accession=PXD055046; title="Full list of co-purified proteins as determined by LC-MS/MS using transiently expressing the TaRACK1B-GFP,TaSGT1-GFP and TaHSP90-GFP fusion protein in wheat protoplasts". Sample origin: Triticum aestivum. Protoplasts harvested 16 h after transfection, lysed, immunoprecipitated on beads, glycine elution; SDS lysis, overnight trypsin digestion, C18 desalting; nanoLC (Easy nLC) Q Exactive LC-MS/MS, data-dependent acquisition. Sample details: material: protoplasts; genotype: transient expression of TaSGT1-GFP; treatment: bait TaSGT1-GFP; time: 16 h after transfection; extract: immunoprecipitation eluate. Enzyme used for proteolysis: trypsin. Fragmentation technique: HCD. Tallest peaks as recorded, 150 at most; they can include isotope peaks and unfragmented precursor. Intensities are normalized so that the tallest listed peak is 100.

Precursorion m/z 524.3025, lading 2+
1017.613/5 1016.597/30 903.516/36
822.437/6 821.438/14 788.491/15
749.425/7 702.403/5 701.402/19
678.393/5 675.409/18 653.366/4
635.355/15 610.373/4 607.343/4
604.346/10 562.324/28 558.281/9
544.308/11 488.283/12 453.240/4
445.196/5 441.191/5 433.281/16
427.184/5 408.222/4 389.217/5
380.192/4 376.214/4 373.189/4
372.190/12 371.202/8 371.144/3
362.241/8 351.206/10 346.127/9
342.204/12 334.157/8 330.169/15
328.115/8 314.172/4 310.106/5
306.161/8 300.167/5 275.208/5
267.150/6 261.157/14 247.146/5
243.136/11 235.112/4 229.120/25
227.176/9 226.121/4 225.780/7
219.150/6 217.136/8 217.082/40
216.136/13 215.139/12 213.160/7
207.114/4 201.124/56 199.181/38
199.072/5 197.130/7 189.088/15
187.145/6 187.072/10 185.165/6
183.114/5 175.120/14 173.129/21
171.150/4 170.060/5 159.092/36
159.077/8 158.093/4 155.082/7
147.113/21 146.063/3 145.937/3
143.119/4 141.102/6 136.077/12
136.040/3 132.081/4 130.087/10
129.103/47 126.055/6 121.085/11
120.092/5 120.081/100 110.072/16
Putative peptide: LLWFVQNK
Est. probability: 0.99
Lower-ranked matches: -
Formula: C52H78N12O11
Monoisotopic mass: 1046.5913 Da
Error: -0.8 ppm
Explained intensity: 32%
Neutral mass: 1046.590 Da
Stretches of unproven order: none
Fragment matches: 147.113 y1 | 261.157 y2 | 389.217 y3 | 488.283 y4 | 635.355 y5 | 821.438 y6 | 227.176 b2 | 129.103 y1-18 | 130.087 y1-17 | 372.190 y3-17 | 199.181 a2 | 120.081 immonium F | 159.092 immonium W | 121.085 immonium F isotope | 373.189 y3-17 isotope | 822.437 y6 isotope